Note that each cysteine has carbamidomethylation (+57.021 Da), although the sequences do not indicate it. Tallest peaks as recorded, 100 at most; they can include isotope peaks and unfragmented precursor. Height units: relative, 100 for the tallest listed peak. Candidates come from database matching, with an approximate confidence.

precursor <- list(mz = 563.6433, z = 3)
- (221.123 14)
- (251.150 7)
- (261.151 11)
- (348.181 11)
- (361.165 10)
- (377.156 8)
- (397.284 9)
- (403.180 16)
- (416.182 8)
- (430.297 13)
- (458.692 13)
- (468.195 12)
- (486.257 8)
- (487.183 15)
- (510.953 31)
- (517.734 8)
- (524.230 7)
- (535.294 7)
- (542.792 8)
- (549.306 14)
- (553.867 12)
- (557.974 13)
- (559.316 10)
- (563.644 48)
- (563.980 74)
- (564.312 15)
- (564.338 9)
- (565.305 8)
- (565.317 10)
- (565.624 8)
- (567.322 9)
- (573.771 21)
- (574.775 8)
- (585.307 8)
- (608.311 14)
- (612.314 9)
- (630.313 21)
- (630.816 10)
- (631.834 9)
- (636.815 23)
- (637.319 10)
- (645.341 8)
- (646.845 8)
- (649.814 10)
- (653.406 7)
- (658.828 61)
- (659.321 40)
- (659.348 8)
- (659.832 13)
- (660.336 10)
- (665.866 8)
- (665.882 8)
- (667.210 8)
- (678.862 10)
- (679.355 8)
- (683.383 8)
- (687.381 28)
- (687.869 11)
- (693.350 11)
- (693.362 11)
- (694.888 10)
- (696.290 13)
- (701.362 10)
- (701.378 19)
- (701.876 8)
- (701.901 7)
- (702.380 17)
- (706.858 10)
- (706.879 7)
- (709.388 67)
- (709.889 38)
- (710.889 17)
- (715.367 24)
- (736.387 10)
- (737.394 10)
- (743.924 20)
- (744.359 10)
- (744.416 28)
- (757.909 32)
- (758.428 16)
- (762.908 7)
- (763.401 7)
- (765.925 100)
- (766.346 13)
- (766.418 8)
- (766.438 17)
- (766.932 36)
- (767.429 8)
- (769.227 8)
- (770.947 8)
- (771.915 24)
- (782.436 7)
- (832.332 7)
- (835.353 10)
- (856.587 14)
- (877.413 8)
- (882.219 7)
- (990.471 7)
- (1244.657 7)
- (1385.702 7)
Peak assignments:
430.297  y4
856.587  y8
665.882  y12++
709.388  y13++ +S
765.925  y14++ +L
510.953  y14+++
573.771  b11++
630.313  b12++ +L
658.828  b13++ +G
715.367  b14++ +L
771.915  b15++ +L
458.692  b9-H2O++
649.814  b13-H2O++
762.908  b15-H2O++
557.974  precursor-NH3+++
563.644  precursor+++
563.980  precursor+++ isotope
564.312  precursor+++ 2nd isotope
630.816  b12++ isotope
709.889  y13++ isotope
Assignment: SALSGHLETVILGLLK + a calcium ion in place of two protons (+37.947 Da) (site open) (confidence 90%)
Observed mass: 1687.908 Da

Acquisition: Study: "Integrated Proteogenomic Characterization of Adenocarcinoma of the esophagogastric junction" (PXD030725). The origin of the sample is Homo sapiens. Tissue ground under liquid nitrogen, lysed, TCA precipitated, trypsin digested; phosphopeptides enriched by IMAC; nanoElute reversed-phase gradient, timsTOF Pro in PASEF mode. Sample conditions: material: esophagogastric junction tissue. Proteins were proteolysed with trypsin.